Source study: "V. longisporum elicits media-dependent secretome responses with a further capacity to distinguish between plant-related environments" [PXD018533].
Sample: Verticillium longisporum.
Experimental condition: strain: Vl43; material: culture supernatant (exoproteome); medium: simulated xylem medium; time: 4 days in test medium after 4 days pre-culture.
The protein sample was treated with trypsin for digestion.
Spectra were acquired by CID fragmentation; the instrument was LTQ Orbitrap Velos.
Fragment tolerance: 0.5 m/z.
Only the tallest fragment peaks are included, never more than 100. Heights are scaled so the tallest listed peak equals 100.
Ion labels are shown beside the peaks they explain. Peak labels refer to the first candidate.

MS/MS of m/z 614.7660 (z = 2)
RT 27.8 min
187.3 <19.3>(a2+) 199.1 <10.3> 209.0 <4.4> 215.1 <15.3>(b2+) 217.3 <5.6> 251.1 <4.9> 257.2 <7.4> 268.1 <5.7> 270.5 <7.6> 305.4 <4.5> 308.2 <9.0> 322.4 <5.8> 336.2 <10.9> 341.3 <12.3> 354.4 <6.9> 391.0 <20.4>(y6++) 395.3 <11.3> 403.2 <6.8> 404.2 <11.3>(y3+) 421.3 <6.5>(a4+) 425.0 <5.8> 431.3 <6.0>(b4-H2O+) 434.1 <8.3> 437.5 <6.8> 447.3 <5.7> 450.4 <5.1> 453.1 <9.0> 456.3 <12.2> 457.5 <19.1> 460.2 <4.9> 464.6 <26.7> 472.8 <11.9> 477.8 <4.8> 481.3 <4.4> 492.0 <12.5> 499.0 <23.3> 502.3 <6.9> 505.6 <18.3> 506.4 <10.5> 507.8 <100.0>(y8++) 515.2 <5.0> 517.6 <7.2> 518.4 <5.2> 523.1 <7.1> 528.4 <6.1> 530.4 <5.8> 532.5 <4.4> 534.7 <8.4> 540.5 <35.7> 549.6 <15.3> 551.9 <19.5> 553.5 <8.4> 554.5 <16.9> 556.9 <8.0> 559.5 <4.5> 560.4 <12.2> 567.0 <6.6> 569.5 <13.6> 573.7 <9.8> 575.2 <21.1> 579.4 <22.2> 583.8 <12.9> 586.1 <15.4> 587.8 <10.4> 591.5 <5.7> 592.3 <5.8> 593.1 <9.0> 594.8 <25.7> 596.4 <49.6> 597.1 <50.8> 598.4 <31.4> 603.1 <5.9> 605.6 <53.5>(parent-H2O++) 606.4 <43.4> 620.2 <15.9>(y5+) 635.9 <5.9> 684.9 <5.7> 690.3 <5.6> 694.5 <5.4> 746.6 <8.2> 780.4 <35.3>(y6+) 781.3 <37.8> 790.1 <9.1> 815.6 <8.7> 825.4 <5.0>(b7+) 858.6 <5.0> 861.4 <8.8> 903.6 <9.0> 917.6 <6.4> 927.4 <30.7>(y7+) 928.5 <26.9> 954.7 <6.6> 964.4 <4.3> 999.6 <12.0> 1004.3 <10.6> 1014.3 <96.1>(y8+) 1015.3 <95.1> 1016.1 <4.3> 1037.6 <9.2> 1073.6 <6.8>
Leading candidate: TLSFC(cam)DTNDR
ID confidence: confident
Mods: carbamidomethylation on C5
Cleavages seen: 5 of 9
Residues whose order the peaks leave open: T1-L2, D6-T7, N8-R10